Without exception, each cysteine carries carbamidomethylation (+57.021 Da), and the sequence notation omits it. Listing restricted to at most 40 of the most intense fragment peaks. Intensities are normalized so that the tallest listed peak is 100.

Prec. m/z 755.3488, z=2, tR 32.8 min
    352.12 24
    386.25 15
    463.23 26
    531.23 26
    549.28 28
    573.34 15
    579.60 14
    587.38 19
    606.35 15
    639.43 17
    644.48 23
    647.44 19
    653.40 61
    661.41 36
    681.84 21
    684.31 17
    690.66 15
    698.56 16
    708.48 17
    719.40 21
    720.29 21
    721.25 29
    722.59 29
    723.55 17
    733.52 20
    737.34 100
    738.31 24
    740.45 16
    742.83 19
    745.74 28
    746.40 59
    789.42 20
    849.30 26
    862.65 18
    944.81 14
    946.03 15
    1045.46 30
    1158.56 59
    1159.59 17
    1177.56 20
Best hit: SEECSQKPVLFGE
Estimated probability: 99%
Backbone bonds with an ion: 7 of 12; Observed mass: 1508.683 Da
Labelled peaks: y3 = 352.12; y6 = 661.41; y7 = 789.42; y11^2 = 647.44; b6 = 721.25; b7 = 849.30; b9 = 1045.46; b10 = 1158.56; b11^2 = 653.40; b12^2 = 681.84; precursor-18^2 = 746.40; b10 13C = 1159.59

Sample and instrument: Sample details: run type: standard; material: synthetic tryptic peptide pool. Instrument = Orbitrap Fusion ETD; fragmentation = CID. MS2 resolution: low (0.5 m/z tolerance). Sample: chemically synthesised peptides.